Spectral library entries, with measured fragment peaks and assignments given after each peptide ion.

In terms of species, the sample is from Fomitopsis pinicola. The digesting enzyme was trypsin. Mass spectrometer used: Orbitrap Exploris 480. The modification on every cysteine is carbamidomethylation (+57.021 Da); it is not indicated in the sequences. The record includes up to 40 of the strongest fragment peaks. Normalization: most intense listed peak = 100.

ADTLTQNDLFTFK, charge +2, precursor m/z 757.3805
120.080[13] "imm. F",129.102[18] "y1-H2O",130.087[10] "y1-NH3"
141.066[12],147.113[29] "y1",159.076[9] "a2"
169.134[6],187.071[36] "b2",187.144[41] "internal TL-CO"
215.138[22] "internal TL",217.082[8] "internal DT",226.551[45]
230.114[10] "internal TQ",242.114[7],270.108[60] "b3-H2O"
288.119[91] "b3",294.181[28] "y2",343.161[8] "internal NDL"
355.197[20],373.208[8] "a4",383.192[15] "b4-H2O"
395.229[44] "y3",401.205[7] "b4",454.194[7]
459.179[10],484.240[7] "b5-H2O",502.249[7] "b5"
542.297[33] "y4",548.776[6],572.268[6]
655.378[24] "y5",770.409[15] "y6",884.451[46] "y7"
994.494[10] "y8-H2O",995.486[32] "y8-NH3",1012.509[37] "y8"
1095.547[9] "y9-H2O",1096.536[8] "y9-NH3",1113.556[100] "y9"
1226.645[12] "y10"
Confidence: 99%